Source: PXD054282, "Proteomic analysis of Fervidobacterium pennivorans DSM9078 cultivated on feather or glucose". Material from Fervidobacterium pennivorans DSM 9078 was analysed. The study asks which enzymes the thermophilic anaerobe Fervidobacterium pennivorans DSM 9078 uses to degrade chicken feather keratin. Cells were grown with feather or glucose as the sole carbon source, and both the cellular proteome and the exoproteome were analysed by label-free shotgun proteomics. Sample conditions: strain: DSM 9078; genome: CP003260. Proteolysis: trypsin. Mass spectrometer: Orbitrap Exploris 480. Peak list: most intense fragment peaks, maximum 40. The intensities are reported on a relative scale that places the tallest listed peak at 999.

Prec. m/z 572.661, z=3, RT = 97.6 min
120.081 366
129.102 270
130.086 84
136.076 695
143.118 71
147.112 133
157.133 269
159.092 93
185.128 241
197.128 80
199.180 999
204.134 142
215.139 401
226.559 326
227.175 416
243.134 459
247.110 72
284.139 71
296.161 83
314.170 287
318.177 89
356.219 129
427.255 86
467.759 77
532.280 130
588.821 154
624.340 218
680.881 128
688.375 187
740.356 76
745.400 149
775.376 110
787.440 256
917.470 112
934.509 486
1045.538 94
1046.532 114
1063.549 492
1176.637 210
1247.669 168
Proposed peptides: {"LLELALEFVDRVNGK": 0.99}
Modified residues: none; Formula: C78H130N20O23; Monoisotopic mass: 1714.9618 Da; Bonds covered: 11 of 14; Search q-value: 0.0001; Protein: Redox protein, regulator of disulfide bond formation (Ferpe_0826, H9UBP9); Protein's organism: Fervidobacterium pennivorans; Observed mass: 1714.961 Da
What each peak is: 147.112 y1 | 204.134 y2 | 318.177 y3 | 688.375 y6 | 787.440 y7 | 934.509 y8 | 467.759 y8^2 | 1063.549 y9 | 532.280 y9^2 | 1176.637 y10 | 588.821 y10^2 | 1247.669 y11 | 624.340 y11^2 | 680.881 y12^2 | 745.400 y13^2 | 227.175 b2 | 356.219 b3 | 129.102 y1-H2O | 130.086 y1-NH3 | 1045.538 y9-H2O | 1046.532 y9-NH3 | 199.180 a2 | 157.133 internal LA-CO | 185.128 internal LA | 215.139 internal LE-CO | 243.134 internal LE | 296.161 internal ELA-H2O | 314.170 internal ELA | 427.255 internal LELA | 120.081 imm F